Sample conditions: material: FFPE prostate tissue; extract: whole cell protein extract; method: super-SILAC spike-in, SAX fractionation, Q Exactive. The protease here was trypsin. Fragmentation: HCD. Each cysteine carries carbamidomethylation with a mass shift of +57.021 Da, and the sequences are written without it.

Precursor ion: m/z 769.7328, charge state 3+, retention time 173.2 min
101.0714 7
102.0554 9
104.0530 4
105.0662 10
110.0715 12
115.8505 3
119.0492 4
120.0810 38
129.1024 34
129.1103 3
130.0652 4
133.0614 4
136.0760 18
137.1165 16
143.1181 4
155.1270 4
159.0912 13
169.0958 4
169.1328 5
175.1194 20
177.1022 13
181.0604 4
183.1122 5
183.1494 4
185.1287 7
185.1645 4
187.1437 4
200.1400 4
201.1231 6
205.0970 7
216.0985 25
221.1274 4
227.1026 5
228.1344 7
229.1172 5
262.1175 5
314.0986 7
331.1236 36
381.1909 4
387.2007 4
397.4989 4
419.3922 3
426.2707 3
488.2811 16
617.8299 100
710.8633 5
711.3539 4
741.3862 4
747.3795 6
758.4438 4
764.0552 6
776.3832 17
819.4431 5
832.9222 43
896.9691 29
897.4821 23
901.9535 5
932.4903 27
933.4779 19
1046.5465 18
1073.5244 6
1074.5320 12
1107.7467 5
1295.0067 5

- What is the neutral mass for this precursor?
  Mass (neutral) 2306.177 Da, computed as (m/z − 1.00728) × 3.

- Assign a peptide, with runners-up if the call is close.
  SQDLAKIMADIRAQYDELAR, 99%

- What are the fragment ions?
  - y10++, 617.8299
- y14++, 832.9222
- b3, 331.1236
- y15++, 896.9691
- y16++, 932.4903
- b2, 216.0985
- y1, 175.1194
- y18++, 1046.5465
- Imm-Y, 136.0760
- y13++, 776.3832
- y4, 488.2811
- Imm-E, 102.0554
- b3-NH3, 314.0986
- Imm-Q, 101.0714
- internal-LA, 185.1287
- b10, 1073.5244
- prec-NH3+++, 764.0552
- internal-DL-CO, 201.1231
- b16-NH3++, 901.9535
- y12++, 710.8633
- internal-DL, 229.1172
- internal-AK, 200.1400
- Imm-M, 104.0530

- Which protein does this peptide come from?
  Keratin, type I cytoskeletal 18 (KRT18, P05783), residues 242 to 261.

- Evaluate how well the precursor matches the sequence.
  The expected m/z is 769.7302, making the error +3.3 ppm.